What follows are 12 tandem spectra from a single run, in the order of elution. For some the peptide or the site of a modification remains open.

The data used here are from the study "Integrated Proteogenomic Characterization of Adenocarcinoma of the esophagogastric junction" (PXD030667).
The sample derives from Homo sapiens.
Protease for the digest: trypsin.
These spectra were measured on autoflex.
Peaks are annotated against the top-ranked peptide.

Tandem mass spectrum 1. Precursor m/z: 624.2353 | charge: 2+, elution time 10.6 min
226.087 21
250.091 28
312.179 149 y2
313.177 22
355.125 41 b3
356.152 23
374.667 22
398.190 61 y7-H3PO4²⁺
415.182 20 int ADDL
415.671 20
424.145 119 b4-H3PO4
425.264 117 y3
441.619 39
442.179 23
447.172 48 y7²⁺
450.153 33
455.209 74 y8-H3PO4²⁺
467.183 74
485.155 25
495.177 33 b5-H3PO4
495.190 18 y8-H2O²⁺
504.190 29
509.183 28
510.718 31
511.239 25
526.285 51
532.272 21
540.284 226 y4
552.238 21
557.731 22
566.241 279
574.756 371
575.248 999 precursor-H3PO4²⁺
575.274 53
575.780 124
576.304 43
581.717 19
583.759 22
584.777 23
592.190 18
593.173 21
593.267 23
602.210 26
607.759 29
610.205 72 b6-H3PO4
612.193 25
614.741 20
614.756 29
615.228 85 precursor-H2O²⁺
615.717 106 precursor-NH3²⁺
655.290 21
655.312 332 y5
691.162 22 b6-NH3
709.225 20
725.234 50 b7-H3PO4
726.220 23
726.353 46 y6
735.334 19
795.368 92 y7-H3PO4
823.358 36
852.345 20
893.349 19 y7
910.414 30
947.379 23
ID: (pyro)-QENS(ph)ADDLHR
Estimated confidence: very high, 99%
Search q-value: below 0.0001; Precursor neutral mass: 1246.456 Da; Order not shown by the fragments: Q1-N3, H9-R10

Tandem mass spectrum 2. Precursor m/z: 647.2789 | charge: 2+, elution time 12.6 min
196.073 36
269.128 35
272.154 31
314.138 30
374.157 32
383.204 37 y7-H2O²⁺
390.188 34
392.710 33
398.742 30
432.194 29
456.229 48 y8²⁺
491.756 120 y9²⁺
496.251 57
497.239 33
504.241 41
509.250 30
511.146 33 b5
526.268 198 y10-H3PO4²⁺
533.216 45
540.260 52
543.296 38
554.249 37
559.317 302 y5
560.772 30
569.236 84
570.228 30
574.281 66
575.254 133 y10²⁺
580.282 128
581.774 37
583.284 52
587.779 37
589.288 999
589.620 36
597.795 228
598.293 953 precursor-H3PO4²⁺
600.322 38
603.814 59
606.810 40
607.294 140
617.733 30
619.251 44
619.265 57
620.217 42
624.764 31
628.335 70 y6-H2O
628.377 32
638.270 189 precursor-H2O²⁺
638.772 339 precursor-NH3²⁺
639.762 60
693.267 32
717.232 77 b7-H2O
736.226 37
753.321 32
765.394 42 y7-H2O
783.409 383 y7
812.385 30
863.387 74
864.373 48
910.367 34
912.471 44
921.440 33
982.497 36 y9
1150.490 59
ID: GSS(ph)AQHSPSSLR
Estimated confidence: high, 90%
Precursor neutral mass: 1292.543 Da; Order not shown by the fragments: G1-S2, H6-S7, P8-R12

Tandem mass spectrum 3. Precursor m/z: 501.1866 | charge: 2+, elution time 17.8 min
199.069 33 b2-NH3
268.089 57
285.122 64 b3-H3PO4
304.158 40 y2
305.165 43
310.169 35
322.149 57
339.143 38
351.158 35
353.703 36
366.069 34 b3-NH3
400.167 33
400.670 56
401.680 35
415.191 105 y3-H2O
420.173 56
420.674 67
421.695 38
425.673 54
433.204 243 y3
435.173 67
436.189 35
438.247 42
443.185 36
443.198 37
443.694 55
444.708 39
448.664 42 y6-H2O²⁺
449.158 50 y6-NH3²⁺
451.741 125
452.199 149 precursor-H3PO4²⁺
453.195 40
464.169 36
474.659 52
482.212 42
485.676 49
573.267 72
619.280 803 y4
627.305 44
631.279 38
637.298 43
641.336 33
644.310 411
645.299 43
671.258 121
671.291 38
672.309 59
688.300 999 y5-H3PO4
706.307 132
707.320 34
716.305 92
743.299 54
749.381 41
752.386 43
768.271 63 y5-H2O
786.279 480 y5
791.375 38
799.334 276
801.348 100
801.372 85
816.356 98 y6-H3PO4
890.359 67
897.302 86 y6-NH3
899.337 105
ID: SQS(ph)WEER
Estimated confidence: very high, 98%
Precursor neutral mass: 1000.359 Da; Order not shown by the fragments: S1-Q2, E6-R7

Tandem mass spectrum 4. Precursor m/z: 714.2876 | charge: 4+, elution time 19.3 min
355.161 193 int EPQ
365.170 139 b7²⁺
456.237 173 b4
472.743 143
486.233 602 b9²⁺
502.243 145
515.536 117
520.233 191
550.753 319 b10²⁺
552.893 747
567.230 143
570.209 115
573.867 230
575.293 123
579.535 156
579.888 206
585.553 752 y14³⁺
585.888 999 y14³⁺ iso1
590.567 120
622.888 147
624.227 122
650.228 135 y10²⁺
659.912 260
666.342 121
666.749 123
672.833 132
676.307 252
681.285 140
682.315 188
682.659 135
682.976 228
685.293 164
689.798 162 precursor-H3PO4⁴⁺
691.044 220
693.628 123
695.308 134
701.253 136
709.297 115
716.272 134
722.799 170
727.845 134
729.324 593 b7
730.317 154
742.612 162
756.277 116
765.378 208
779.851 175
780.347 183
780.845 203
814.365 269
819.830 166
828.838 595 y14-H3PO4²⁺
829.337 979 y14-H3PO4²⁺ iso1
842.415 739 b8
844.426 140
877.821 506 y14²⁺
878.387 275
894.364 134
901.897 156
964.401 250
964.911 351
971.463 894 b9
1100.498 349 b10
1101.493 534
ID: ARPMEGSLEEPQETS(ph)HS(ph)GSDKEHR
Estimated confidence: very low, 25%
Runners-up: ARPMEGSLEEPQETS(ph)HSGS(ph)DKEHR, very low, 25%; ARPMEGSLEEPQETSHS(ph)GS(ph)DKEHR, very low, 25%; ARPMEGSLEEPQET(ph)S(ph)HSGSDKEHR, very low, 5%; none of these, very low, 20%
Precursor neutral mass: 2853.121 Da

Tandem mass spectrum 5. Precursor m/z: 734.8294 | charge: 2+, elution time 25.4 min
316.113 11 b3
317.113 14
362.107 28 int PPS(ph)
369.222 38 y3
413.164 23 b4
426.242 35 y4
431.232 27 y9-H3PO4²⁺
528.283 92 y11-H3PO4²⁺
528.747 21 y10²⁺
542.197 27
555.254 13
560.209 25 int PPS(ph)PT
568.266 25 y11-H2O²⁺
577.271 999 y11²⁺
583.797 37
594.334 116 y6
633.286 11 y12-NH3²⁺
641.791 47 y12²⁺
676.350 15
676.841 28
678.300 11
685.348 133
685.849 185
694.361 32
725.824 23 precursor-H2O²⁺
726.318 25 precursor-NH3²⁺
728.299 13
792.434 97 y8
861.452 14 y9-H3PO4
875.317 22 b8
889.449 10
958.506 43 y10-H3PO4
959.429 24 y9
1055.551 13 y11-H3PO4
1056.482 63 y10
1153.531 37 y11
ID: DAEPPS(ph)PTPAGPPR
Estimated confidence: very high, 99%
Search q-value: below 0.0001; Precursor neutral mass: 1467.644 Da; Order not shown by the fragments: D1-A2, P7-T8, P9-A10, P12-R14

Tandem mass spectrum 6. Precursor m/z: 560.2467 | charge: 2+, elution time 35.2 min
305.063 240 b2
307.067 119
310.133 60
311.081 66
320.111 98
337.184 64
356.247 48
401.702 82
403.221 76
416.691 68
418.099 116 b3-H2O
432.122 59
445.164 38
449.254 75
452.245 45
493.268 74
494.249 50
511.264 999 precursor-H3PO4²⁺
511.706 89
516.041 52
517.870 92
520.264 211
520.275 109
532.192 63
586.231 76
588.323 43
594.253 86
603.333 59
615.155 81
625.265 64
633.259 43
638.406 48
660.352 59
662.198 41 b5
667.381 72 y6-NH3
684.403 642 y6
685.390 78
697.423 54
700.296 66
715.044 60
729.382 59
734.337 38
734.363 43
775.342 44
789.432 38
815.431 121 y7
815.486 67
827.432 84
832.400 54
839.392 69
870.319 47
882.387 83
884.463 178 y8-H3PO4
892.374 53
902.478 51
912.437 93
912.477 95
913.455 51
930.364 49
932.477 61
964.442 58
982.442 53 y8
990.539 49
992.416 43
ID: HS(ph)MPELGLR
Estimated confidence: very high, 99%
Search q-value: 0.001; Precursor neutral mass: 1118.479 Da; Order not shown by the fragments: P4-E5, L6-R9

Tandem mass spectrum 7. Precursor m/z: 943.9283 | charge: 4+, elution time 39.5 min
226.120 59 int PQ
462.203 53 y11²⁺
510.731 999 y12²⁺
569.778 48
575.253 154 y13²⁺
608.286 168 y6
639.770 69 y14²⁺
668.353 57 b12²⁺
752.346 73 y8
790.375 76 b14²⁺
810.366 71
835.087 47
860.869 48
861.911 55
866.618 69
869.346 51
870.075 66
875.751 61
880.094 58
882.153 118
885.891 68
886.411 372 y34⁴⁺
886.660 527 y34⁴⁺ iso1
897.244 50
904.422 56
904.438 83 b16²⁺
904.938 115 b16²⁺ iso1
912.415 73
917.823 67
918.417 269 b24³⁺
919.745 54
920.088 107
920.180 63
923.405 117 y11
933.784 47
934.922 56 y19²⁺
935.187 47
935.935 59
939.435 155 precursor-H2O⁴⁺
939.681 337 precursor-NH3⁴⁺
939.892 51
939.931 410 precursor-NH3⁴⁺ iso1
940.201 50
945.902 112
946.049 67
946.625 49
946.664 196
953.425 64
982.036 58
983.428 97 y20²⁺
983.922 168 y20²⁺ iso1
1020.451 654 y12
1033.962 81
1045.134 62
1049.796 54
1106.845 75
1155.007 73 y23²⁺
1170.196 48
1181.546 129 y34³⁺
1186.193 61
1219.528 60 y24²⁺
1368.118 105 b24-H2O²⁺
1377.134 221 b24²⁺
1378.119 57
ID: ETPQGELRPEVVEDEVPRS(ph)PVAEEPGGGGSSSSEAK
Estimated confidence: high, 85%
Runners-up: none of these, very low, 15%
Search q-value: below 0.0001; Precursor neutral mass: 3771.684 Da; Order not shown by the fragments: E1-T2, P3-V12, E15-V16, R18-A22, G29-S30, S31-K36

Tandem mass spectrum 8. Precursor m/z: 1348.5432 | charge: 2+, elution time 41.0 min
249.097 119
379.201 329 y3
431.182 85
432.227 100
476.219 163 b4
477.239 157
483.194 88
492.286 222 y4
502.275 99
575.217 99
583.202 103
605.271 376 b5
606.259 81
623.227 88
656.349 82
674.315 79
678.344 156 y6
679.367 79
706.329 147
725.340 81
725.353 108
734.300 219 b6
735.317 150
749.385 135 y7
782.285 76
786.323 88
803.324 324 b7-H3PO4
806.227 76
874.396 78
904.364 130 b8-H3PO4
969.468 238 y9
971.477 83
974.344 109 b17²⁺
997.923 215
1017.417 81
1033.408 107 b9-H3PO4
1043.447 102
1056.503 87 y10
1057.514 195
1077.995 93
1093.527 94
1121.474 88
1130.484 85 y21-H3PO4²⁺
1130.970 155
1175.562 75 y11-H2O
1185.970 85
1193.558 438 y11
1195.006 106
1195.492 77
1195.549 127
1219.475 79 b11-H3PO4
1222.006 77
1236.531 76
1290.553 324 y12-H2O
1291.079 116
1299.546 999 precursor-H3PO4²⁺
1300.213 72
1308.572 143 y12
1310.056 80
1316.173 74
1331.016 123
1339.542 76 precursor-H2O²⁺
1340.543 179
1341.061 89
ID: (pyro)-QVQHEES(ph)TEGEADHSGYAGELGFR
Estimated confidence: moderate, 80%
Runners-up: (pyro)-QVQHEEST(ph)EGEADHSGYAGELGFR, very low, 15%
Precursor neutral mass: 2695.072 Da

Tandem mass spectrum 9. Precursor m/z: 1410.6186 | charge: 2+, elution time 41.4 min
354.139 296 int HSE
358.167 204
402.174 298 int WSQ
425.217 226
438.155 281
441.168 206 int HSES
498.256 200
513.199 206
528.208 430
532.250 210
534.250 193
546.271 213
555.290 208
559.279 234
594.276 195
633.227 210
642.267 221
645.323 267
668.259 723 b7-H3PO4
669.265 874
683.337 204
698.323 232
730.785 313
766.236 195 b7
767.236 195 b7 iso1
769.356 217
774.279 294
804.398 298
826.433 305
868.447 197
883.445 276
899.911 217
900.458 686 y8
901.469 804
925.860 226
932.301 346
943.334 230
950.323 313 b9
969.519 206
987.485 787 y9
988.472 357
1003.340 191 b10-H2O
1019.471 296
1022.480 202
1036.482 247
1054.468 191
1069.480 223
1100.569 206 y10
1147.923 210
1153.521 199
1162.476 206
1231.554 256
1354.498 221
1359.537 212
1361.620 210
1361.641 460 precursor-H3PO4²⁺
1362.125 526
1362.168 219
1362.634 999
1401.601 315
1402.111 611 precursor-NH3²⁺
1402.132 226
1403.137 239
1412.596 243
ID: S(ph)HSESASPSALSSSPNNLSPTGWSQPK
Estimated confidence: moderate, 80%
Runners-up: SHSESAS(ph)PSALSSSPNNLSPTGWSQPK, very low, 5%; none of these, very low, 15%
Precursor neutral mass: 2819.223 Da

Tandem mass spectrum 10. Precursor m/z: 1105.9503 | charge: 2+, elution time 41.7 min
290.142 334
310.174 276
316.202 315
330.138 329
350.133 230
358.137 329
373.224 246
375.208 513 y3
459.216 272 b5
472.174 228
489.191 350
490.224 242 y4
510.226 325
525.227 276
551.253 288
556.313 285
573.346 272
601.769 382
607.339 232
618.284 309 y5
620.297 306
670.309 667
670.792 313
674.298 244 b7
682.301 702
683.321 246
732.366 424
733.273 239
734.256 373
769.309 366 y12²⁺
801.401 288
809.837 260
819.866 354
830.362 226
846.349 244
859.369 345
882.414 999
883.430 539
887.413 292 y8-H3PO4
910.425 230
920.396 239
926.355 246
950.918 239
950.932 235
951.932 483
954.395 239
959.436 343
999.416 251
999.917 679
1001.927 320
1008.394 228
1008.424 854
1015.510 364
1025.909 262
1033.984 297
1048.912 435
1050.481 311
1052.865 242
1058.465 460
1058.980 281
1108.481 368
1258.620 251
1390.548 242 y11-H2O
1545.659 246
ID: SVASNQSEM(ox)EFS(ph)SLQDMPK
Estimated confidence: low, 50%
Runners-up: SVASNQSEM(ox)EFSS(ph)LQDMPK, low, 40%
Precursor neutral mass: 2209.886 Da

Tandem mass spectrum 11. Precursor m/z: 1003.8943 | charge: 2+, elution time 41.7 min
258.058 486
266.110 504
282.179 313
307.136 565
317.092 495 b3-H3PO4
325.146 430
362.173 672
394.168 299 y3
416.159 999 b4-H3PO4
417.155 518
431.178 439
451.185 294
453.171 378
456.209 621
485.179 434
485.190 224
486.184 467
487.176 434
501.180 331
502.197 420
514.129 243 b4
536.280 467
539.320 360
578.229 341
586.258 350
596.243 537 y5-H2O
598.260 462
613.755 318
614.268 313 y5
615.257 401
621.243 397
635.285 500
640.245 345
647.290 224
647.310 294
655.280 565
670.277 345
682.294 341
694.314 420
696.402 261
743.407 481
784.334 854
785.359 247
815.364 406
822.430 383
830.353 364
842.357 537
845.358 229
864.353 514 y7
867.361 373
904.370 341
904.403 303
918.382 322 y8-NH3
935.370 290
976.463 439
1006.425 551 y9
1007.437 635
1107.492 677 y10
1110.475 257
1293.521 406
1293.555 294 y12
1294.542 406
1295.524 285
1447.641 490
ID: S(ph)SC(cam)VSLGETAASYYGSC(cam)K
Estimated confidence: moderate, 65%
Runners-up: SS(ph)C(cam)VSLGETAASYYGSC(cam)K, very low, 20%; SSC(cam)VS(ph)LGETAASYYGSC(cam)K, very low, 5%
Precursor neutral mass: 2005.774 Da

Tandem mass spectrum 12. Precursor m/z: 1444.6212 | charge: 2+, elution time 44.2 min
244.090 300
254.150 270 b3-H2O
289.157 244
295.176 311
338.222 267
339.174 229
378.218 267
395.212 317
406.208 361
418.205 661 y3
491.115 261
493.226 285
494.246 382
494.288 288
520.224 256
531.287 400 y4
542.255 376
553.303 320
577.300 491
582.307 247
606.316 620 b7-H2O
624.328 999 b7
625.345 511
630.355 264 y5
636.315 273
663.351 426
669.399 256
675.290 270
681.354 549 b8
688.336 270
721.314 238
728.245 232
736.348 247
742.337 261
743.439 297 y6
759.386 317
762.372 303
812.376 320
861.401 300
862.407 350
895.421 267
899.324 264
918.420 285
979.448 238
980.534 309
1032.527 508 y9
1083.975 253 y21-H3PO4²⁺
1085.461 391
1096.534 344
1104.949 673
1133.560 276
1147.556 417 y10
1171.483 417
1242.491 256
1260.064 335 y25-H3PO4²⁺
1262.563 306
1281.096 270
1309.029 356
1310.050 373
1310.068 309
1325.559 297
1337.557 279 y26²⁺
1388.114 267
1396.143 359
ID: LTGPPSAGPGPAEPDS(ph)DDDSSDLVIENR
Estimated confidence: high, 90%
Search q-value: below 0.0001; Precursor neutral mass: 2887.228 Da; Order not shown by the fragments: L1-T2, G3-A7, P9-D18, S20-D22, E26-R28